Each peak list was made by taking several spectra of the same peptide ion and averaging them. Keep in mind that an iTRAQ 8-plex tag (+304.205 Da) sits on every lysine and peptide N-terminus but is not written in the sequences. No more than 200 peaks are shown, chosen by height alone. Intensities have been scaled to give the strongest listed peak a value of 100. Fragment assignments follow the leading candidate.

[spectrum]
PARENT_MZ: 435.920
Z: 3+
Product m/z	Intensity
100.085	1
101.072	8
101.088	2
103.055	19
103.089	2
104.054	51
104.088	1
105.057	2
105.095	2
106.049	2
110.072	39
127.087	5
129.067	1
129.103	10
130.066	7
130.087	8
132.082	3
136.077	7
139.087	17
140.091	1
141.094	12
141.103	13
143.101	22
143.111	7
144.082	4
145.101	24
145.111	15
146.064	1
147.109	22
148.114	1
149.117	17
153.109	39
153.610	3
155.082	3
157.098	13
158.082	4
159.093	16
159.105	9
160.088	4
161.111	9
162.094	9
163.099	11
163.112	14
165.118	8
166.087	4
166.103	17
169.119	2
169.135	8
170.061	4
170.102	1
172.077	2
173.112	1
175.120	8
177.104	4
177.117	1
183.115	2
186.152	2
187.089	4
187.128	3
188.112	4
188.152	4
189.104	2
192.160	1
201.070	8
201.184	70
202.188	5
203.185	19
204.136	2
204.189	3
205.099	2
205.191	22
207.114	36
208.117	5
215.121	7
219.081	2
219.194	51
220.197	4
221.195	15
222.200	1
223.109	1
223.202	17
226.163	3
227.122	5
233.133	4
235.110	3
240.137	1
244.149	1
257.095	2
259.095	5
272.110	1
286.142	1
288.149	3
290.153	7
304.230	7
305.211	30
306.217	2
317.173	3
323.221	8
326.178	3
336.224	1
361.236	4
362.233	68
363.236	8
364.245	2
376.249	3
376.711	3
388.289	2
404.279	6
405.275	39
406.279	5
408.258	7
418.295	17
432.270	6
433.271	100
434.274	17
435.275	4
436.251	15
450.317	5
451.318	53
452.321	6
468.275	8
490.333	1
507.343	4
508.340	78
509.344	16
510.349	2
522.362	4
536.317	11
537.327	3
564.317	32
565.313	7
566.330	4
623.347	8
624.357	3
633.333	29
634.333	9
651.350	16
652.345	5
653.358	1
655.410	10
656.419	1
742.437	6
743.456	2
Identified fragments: y1 +K (451.318), y1^2 (226.163), y2 +G (508.340), y3 +F (655.410), y4 +S (742.437), b1 +G (362.233), b2 +A (433.271), b3 +M (564.317), b4 +S (651.350), y2-18 (490.333), b4-18 (633.333), a2 (405.275), a3 (536.317), a4 (623.347), Imm-M (104.054), tag ion (305.211), Imm-M iso1 (105.057), tag ion iso1 (306.217), b1 iso1 (363.236), b1 iso2 (364.245), a2 iso1 (406.279), b2 iso1 (434.274), b2 iso2 (435.275), y1 iso1 (452.321), y2 iso1 (509.344), y2 iso2 (510.349), a3 iso1 (537.327), b3 iso1 (565.313), a4 iso1 (624.357), b4-18 iso1 (634.333), b4 iso1 (652.345), b4 iso2 (653.358), y3 iso1 (656.419)
Interpretation: GAMSFGK, probability 99%
Matched intensity: 41%
From protein: ATP-dependent zinc metalloprotease FtsH (ftsH, P0AAI3)
Residues whose order the peaks leave open: none

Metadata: The sample originates from Escherichia coli. The fragmentation method was HCD.